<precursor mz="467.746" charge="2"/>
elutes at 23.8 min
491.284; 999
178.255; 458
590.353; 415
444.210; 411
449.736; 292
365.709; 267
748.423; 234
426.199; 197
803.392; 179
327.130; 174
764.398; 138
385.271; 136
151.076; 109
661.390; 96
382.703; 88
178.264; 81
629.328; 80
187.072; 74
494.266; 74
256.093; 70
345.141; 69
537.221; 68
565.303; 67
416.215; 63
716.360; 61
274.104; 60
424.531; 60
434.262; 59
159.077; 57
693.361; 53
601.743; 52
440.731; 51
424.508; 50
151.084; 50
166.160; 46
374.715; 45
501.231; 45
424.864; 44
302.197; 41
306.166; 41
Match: GESAVGKSSL
ID confidence: 99%
Competing matches: none found
PTMs: none
Monoisotopic mass: 933.4767 Da
Backbone bonds with an ion: 8 of 9
Measured neutral mass: 933.477 Da
Fragment annotation:
mz,ion
306.166,y3
434.262,y4
491.284,y5
590.353,y6
661.390,y7
748.423,y8
374.715,y8++
187.072,b2
274.104,b3
345.141,b4
444.210,b5
501.231,b6
629.328,b7
716.360,b8
803.392,b9
365.709,y8-H2O++
256.093,b3-H2O
327.130,b4-H2O
426.199,b5-H2O
159.077,a2
416.215,a5

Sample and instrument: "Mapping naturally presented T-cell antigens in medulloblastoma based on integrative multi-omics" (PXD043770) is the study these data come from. The sample was taken from Homo sapiens. Recorded for this sample: material: brain tumor tissue; clinical group: medulloblastoma; extract: HLA class I immunoprecipitation (W6/32). The experiment did not involve protease digestion of the sample. MS/MS on Orbitrap Fusion Lumos, fragmentation by CID.